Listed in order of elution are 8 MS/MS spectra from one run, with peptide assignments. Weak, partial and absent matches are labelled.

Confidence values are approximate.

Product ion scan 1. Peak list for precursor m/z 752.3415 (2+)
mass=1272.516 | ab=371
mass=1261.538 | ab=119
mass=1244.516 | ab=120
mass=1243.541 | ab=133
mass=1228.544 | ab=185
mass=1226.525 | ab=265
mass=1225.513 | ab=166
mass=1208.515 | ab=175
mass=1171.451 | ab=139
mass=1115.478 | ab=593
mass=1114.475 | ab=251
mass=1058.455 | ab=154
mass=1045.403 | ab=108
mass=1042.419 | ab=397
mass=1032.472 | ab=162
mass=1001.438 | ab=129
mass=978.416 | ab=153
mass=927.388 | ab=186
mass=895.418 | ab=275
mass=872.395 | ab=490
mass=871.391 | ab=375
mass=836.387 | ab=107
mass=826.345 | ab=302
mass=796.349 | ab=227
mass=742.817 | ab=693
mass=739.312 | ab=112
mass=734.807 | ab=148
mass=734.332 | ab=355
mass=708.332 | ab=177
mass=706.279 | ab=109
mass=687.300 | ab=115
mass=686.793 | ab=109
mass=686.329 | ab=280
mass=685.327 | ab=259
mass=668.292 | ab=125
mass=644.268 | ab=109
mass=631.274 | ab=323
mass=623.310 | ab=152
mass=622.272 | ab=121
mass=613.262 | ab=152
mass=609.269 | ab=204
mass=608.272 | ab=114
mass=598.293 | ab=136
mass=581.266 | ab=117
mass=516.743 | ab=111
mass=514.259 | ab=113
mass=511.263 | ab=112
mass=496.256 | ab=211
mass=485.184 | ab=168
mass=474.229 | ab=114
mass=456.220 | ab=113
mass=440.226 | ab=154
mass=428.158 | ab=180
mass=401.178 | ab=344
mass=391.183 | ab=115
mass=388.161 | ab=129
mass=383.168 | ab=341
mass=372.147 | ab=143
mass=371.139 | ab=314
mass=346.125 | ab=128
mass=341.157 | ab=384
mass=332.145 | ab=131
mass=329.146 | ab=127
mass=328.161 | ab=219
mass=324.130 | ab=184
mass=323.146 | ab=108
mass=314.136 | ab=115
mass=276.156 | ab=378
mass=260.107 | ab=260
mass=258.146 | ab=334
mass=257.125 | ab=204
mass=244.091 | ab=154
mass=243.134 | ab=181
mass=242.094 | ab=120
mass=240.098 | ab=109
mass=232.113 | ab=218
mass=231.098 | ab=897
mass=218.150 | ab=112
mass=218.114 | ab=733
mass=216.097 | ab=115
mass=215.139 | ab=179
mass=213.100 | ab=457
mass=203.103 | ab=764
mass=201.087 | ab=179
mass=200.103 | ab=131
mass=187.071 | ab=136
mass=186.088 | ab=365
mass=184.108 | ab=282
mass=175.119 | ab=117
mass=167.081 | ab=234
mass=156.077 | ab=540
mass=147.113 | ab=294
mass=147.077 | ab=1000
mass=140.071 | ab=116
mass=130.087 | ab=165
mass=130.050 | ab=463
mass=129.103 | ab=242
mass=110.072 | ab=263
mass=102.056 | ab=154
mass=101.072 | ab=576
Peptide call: IENN(+0.98)HVQNYDEK [50%] / IEN(+0.98)NHVQNYDEK [45%]
Neutral mass: 1502.668 Da
Explained peaks under the best match:
| m/z | ion |
|---|---|
| 147.113 | y1 |
| 276.156 | y2 |
| 391.183 | y3 |
| 668.292 | y5 |
| 796.349 | y6 |
| 895.418 | y7 |
| 1032.472 | y8 |
| 516.743 | y8(2+) |
| 1261.538 | y10 |
| 631.274 | y10(2+) |
| 243.134 | b2 |
| 609.269 | b5 |
| 708.332 | b6 |
| 836.387 | b7 |
| 1228.544 | b10 |
| 129.103 | y1-H2O |
| 130.087 | y1-NH3 |
| 258.146 | y2-H2O |
| 1243.541 | y10-H2O |
| 1244.516 | y10-NH3 |
| 622.272 | y10-H2O(2+) |
| 686.793 | y11-H2O(2+) |
| 215.139 | a2 |
| 581.266 | a5 |
| 101.072 | imm. Q |
| 102.056 | imm. E |
| 110.072 | imm. H |
| 687.300 | y11-H2O(2+) 13C |

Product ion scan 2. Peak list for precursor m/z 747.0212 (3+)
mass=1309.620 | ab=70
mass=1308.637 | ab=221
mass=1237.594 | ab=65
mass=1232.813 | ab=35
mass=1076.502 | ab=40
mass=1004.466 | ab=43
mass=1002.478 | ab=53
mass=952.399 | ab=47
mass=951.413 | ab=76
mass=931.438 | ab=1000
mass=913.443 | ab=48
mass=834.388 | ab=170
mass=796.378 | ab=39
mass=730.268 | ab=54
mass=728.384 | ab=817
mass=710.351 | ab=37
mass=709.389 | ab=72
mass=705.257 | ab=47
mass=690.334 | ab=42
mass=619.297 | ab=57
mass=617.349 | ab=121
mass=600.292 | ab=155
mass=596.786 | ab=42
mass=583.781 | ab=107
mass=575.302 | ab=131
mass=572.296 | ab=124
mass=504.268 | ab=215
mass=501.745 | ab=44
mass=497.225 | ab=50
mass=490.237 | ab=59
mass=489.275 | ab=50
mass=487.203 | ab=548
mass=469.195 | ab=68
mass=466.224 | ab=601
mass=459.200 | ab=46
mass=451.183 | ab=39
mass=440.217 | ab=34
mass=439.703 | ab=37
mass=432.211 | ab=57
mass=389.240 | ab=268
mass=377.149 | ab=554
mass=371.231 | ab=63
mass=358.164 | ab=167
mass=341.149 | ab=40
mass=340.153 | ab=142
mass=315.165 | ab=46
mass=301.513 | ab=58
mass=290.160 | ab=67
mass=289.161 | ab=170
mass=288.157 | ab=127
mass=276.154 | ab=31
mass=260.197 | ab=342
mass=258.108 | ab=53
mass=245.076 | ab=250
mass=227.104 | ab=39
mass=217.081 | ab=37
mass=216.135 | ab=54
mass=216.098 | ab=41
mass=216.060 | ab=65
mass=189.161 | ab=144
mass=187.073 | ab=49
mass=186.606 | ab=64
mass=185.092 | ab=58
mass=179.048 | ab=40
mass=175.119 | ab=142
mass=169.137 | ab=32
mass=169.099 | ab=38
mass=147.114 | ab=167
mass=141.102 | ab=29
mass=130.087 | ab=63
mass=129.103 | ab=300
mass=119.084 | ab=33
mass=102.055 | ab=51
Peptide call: SKPEPAVNGGGGDAAPSGN(+0.98)EVAEK [90%]
Precursor mass error: +0.8 ppm
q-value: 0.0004
Neutral mass: 2238.042 Da
Explained peaks:
| m/z | ion |
|---|---|
| 147.114 | y1 |
| 276.154 | y2 |
| 575.302 | y5 |
| 288.157 | y5(2+) |
| 690.334 | y6 |
| 834.388 | y8 |
| 931.438 | y9 |
| 466.224 | y9(2+) |
| 1002.478 | y10 |
| 501.745 | y10(2+) |
| 1076.502 | y23(2+) |
| 216.135 | b2 |
| 709.389 | b7 |
| 583.781 | b13(2+) |
| 1237.594 | b14 |
| 619.297 | b14(2+) |
| 1308.637 | b15 |
| 129.103 | y1-H2O |
| 130.087 | y1-NH3 |
| 913.443 | y9-H2O |
| 432.211 | b9-NH3(2+) |
| 258.108 | int. DAA |
| 102.055 | imm. E |

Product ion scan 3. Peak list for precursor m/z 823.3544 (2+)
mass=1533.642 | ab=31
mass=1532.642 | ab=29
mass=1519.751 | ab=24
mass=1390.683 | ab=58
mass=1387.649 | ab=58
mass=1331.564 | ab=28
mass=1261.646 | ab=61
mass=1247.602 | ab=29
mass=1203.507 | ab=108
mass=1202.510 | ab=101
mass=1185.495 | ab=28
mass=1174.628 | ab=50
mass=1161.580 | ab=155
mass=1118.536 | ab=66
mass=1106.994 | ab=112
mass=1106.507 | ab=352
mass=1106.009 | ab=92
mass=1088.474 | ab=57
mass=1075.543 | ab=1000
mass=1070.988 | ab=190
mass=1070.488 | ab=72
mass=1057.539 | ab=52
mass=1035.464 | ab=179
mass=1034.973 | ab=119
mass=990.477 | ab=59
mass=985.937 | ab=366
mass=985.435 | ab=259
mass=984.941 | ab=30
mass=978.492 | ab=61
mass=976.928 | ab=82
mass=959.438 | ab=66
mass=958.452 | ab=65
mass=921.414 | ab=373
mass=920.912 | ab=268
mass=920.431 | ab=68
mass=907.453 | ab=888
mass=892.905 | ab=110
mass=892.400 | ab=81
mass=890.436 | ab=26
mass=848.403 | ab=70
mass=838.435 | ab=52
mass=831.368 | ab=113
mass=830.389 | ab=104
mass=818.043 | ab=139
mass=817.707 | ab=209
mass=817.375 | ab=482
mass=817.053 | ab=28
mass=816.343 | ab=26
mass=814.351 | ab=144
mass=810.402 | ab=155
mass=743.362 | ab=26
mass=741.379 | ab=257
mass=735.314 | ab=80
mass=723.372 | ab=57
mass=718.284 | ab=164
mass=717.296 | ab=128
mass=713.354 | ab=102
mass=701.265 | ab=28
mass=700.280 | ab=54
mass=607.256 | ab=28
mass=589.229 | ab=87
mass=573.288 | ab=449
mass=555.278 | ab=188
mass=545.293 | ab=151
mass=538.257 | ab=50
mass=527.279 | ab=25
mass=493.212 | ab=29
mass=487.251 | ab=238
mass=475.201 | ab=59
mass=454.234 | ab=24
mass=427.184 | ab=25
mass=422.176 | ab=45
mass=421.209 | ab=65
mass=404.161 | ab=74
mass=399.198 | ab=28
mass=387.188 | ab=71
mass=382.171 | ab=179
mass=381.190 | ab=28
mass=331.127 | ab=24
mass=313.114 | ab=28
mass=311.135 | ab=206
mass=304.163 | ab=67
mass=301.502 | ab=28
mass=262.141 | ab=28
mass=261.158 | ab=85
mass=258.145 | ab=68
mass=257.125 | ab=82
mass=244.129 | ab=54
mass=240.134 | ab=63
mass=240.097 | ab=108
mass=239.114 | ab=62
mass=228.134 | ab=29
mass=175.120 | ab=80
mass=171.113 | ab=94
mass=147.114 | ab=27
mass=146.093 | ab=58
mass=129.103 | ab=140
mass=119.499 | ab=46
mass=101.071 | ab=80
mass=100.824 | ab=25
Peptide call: not identified
Neutral mass: 1644.694 Da

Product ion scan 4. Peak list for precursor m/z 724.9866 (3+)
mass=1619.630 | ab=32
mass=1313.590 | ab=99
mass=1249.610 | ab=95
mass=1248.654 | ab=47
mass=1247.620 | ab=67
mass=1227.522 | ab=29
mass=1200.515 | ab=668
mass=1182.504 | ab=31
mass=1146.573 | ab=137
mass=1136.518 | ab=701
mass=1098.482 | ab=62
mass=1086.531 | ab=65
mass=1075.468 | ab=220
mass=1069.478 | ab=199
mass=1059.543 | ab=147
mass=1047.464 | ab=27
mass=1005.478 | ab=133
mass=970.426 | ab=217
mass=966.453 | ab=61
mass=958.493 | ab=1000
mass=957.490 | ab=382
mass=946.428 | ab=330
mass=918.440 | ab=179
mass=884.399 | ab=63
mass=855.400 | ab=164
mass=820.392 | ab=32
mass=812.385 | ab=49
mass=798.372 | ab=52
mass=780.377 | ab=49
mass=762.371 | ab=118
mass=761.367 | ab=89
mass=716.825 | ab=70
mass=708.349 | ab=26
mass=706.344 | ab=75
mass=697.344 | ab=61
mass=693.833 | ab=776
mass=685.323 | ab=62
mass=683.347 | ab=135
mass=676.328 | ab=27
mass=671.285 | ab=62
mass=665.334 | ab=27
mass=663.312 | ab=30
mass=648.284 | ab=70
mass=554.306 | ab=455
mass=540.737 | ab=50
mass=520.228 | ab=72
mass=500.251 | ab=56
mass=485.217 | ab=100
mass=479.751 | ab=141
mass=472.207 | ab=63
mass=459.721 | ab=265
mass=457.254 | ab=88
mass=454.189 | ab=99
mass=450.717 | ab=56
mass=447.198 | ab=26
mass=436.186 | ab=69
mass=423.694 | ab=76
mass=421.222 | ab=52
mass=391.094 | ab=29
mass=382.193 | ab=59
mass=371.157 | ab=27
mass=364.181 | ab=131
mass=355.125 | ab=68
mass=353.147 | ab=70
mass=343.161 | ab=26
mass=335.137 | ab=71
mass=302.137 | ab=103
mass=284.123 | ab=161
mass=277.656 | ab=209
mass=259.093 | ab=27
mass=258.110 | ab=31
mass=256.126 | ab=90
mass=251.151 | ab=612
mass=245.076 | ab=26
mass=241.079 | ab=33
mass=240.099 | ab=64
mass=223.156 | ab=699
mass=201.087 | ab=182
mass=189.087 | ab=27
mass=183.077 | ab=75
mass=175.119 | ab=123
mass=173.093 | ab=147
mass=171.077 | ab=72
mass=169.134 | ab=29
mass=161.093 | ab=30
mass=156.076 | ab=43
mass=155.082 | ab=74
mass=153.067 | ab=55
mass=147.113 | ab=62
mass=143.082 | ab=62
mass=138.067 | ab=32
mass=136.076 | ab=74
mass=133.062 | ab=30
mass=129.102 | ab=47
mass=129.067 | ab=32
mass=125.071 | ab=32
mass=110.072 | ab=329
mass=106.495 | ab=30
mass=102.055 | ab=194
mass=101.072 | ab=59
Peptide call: VREDYD(-18.01)SVEQDGDEPGPQR [60%] / VREDYDS(-18.01)VEQDGDEPGPQR [30%]
Neutral mass: 2171.938 Da
Explained peaks under the best match:
| m/z | ion |
|---|---|
| 175.119 | y1 |
| 457.254 | y4 |
| 554.306 | y5 |
| 277.656 | y5(2+) |
| 683.347 | y6 |
| 798.372 | y7 |
| 855.400 | y8 |
| 970.426 | y9 |
| 1098.482 | y10 |
| 1227.522 | y11 |
| 500.251 | b4 |
| 663.312 | b5 |
| 946.428 | b8 |
| 1075.468 | b9 |
| 1619.630 | b14 |
| 665.334 | y6-H2O |
| 780.377 | y7-H2O |
| 540.737 | y10-H2O(2+) |
| 101.072 | imm. Q |
| 102.055 | imm. E |
| 136.076 | imm. Y |

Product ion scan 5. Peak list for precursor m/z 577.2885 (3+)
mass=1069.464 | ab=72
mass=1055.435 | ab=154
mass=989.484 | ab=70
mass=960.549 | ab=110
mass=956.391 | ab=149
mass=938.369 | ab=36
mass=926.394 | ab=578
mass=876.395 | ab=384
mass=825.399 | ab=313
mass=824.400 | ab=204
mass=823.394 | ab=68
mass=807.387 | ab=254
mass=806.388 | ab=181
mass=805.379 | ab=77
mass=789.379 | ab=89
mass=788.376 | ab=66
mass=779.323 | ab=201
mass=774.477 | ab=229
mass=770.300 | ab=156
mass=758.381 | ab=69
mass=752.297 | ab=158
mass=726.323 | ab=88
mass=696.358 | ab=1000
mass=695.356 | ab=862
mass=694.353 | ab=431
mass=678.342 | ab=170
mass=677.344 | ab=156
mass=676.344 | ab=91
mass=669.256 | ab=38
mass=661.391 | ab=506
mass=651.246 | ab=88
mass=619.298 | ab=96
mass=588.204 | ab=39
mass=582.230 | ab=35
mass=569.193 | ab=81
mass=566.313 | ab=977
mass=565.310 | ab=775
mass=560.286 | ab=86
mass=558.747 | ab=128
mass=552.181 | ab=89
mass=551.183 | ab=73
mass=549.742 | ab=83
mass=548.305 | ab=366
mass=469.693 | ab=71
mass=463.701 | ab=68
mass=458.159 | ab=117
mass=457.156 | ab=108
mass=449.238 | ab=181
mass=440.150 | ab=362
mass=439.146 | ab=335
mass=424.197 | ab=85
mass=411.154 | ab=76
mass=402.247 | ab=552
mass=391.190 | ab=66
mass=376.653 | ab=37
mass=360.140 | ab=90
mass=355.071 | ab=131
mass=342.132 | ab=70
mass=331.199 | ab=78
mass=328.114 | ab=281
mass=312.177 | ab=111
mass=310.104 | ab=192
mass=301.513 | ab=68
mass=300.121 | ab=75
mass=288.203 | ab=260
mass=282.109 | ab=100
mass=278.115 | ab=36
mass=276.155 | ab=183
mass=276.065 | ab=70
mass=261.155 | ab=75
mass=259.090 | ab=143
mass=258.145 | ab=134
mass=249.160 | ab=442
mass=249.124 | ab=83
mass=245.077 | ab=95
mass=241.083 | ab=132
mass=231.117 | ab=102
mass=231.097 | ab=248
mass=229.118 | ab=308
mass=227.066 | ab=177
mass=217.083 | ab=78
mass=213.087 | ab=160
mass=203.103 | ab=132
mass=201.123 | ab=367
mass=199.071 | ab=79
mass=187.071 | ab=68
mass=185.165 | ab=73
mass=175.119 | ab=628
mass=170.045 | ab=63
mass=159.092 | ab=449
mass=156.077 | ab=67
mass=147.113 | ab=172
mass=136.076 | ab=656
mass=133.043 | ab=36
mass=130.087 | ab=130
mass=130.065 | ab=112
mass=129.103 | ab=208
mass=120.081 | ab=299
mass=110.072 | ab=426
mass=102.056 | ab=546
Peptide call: HN(+0.98)NSQSTWIIVHHR [70%] / HNN(+0.98)SQSTWIIVHHR [20%] / HNNSQ(+0.98)STWIIVHHR [10%]
Neutral mass: 1728.844 Da
Explained peaks under the best match:
| m/z | ion |
|---|---|
| 175.119 | y1 |
| 312.177 | y2 |
| 449.238 | y3 |
| 548.305 | y4 |
| 661.391 | y5 |
| 331.199 | y5(2+) |
| 774.477 | y6 |
| 960.549 | y7 |
| 582.230 | b5 |
| 669.256 | b6 |
| 770.300 | b7 |
| 956.391 | b8 |
| 1069.464 | b9 |
| 566.313 | y9-NH3(2+) |
| 788.376 | y13-NH3(2+) |
| 651.246 | b6-H2O |
| 752.297 | b7-H2O |
| 376.653 | b7-H2O(2+) |
| 938.369 | b8-H2O |
| 469.693 | b8-H2O(2+) |
| 110.072 | imm. H |
| 159.092 | imm. W |

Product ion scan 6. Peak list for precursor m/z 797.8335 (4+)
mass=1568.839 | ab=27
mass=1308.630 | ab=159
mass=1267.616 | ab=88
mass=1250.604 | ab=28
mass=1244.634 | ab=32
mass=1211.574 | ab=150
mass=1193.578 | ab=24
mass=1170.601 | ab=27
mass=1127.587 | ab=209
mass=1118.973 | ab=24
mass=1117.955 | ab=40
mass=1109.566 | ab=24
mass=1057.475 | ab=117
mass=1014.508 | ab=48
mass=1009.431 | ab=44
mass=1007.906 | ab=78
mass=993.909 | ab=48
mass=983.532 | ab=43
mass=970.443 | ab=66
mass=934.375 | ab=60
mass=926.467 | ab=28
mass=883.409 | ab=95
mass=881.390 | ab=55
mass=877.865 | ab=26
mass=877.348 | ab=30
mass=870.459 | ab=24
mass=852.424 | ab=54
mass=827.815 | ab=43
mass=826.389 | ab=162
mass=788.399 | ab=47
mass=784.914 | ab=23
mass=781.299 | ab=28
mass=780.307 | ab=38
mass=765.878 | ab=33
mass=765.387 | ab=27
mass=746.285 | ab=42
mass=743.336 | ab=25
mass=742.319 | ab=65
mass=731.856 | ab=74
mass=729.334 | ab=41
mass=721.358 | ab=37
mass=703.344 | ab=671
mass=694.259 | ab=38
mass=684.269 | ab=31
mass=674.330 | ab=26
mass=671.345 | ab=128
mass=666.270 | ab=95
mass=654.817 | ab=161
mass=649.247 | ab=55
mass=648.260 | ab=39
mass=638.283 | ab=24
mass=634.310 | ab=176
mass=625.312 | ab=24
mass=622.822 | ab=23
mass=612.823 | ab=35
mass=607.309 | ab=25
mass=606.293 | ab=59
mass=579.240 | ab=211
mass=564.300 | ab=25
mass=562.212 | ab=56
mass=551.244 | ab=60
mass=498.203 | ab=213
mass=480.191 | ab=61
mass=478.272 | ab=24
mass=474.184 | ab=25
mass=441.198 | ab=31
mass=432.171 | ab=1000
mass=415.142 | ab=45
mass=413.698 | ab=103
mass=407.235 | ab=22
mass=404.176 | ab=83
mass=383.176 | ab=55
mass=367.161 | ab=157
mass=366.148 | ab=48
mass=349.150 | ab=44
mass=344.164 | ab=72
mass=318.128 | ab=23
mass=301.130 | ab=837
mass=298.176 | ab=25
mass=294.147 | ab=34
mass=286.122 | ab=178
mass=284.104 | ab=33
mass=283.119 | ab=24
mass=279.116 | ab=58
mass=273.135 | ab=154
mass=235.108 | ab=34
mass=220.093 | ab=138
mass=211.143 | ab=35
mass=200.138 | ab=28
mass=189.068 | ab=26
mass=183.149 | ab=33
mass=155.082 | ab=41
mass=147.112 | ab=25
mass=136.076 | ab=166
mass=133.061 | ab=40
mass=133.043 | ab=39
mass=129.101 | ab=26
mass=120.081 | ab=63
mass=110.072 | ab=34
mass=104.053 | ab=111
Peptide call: SC(+57.02)YHYYTSEYHYVGGFYGAC(+57.02)NEALM(+15.99)K at M+2 [99%]
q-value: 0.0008
Neutral mass: 3187.305 Da (M+2 peak)
Explained peaks:
| m/z | ion |
|---|---|
| 147.112 | y1 |
| 294.147 | y2 |
| 407.235 | y3 |
| 478.272 | y4 |
| 607.309 | y5 |
| 721.358 | y6 |
| 881.390 | y7 |
| 441.198 | y7(2+) |
| 1009.431 | y9 |
| 746.285 | b11(2+) |
| 827.815 | b12(2+) |
| 877.348 | b13(2+) |
| 934.375 | b15(2+) |
| 1007.906 | b16(2+) |
| 1117.955 | b18(2+) |
| 129.101 | y1-H2O |
| 703.344 | y6-H2O |
| 104.053 | imm. M |
| 110.072 | imm. H |
| 120.081 | imm. F |
| 133.043 | imm. C(cam) |
| 136.076 | imm. Y |

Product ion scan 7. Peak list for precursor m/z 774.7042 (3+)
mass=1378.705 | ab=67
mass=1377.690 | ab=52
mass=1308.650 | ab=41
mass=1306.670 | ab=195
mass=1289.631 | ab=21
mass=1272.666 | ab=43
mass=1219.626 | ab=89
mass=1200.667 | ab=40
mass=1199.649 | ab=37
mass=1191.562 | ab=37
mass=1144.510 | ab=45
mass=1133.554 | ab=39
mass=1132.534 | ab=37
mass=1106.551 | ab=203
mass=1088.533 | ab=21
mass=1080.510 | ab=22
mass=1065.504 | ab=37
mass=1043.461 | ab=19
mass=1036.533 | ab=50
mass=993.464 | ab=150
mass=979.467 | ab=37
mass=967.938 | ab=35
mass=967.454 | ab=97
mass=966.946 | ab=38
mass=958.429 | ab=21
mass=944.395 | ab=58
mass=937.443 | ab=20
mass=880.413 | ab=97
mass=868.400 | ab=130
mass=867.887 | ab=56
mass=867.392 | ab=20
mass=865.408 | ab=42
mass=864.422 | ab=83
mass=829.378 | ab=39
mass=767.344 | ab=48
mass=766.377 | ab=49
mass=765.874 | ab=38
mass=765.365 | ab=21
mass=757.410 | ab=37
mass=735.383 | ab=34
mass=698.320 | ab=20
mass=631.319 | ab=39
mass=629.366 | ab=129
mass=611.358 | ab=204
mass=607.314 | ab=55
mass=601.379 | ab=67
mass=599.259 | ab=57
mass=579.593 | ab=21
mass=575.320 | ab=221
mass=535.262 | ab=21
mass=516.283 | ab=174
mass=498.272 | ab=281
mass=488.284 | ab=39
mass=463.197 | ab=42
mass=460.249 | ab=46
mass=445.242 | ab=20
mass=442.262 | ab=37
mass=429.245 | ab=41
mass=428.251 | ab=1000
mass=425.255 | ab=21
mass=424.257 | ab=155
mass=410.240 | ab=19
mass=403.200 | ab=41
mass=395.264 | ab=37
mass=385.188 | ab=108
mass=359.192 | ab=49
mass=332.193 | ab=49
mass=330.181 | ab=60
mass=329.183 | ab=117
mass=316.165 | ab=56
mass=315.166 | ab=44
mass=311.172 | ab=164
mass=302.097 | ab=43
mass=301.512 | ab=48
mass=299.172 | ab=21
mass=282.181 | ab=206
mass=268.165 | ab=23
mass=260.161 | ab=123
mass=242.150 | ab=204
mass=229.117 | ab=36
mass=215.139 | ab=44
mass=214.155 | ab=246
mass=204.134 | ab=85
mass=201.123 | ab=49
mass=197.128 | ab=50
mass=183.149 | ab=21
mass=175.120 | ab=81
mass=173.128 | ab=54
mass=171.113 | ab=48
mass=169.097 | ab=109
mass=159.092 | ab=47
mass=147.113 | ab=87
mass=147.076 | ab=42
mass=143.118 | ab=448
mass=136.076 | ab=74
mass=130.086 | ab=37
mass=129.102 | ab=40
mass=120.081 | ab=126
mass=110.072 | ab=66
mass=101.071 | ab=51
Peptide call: (+57.02)-QQHGSTAIGQITVDMVYGGM(+15.99)R [20%] / QQH(+57.02)GSTAIGQITVDMVYGGM(+15.99)R [15%]
Neutral mass: 2321.091 Da
Explained peaks under the best match:
| m/z | ion |
|---|---|
| 175.120 | y1 |
| 599.259 | y5 |
| 698.320 | y6 |
| 829.378 | y7 |
| 944.395 | y8 |
| 1043.461 | y9 |
| 1144.510 | y10 |
| 864.422 | y16(2+) |
| 767.344 | b7 |
| 880.413 | b8 |
| 937.443 | b9 |
| 1065.504 | b10 |
| 1378.705 | b13 |
| 535.262 | y5-CH4SO |
| 765.365 | y7-CH4SO |
| 979.467 | y9-CH4SO |
| 1080.510 | y10-CH4SO |
| 631.319 | b12-H2O(2+) |
| 101.071 | imm. Q |
| 110.072 | imm. H |
| 136.076 | imm. Y |

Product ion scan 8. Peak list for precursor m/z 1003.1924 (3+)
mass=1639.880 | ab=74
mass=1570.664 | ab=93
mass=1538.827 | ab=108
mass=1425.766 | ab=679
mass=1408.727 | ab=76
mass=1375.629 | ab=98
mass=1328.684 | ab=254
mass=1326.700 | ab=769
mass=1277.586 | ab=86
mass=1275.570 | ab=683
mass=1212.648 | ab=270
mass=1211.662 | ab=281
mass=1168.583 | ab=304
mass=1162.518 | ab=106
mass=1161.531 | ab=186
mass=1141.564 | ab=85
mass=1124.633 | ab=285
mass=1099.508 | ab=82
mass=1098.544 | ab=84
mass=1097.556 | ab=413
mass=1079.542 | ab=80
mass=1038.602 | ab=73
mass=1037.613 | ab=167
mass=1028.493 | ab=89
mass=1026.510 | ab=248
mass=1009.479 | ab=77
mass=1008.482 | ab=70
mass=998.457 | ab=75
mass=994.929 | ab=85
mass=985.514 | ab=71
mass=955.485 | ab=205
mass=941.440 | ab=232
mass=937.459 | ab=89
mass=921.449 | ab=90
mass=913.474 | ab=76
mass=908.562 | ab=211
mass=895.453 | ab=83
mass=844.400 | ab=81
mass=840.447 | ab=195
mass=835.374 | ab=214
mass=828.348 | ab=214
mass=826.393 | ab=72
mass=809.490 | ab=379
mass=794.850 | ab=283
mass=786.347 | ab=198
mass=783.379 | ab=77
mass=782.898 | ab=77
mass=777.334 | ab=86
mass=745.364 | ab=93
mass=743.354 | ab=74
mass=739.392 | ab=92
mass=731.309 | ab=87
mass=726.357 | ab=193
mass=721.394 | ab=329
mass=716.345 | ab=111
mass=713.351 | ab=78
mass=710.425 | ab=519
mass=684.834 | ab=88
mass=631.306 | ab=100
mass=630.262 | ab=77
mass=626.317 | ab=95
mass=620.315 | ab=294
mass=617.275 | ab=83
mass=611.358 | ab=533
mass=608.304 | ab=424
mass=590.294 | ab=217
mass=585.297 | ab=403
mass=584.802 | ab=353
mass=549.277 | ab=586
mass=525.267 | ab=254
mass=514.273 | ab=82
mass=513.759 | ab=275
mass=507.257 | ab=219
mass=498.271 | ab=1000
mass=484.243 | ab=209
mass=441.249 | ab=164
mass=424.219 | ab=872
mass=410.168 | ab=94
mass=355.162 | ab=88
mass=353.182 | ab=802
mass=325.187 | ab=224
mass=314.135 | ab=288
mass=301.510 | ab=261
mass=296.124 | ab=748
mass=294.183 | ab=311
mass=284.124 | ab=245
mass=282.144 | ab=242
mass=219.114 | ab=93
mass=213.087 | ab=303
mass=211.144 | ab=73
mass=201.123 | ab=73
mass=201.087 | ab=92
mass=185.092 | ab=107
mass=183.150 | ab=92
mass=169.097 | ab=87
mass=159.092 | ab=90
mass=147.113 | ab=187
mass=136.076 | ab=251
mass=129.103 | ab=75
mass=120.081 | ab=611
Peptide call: (+26.02)-TGPAATTLTDAAAAETLVDSSEVVVIGFFK [80%]
Neutral mass: 3006.555 Da
Explained peaks:
| m/z | ion |
|---|---|
| 147.113 | y1 |
| 294.183 | y2 |
| 441.249 | y3 |
| 498.271 | y4 |
| 611.358 | y5 |
| 710.425 | y6 |
| 809.490 | y7 |
| 908.562 | y8 |
| 1037.613 | y9 |
| 1124.633 | y10 |
| 1211.662 | y11 |
| 1326.700 | y12 |
| 1425.766 | y13 |
| 1538.827 | y14 |
| 1639.880 | y15 |
| 185.092 | b2 |
| 282.144 | b3 |
| 353.182 | b4 |
| 424.219 | b5 |
| 525.267 | b6 |
| 626.317 | b7 |
| 739.392 | b8 |
| 840.447 | b9 |
| 955.485 | b10 |
| 1026.510 | b11 |
| 1097.556 | b12 |
| 1168.583 | b13 |
| 129.103 | y1-H2O |
| 1408.727 | y13-NH3 |
| 507.257 | b6-H2O |
| 608.304 | b7-H2O |
| 721.394 | b8-H2O |
| 937.459 | b10-H2O |
| 1079.542 | b12-H2O |
| 325.187 | a4 |
| 169.097 | int. PA |
| 201.087 | int. AE |
| 120.081 | imm. F |

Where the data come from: Sample details: organism: Gallus gallus; fraction: high-pH fraction 7. For digestion, trypsin was used. The peptide ions were fragmented by HCD; the mass spectrometer was Q Exactive.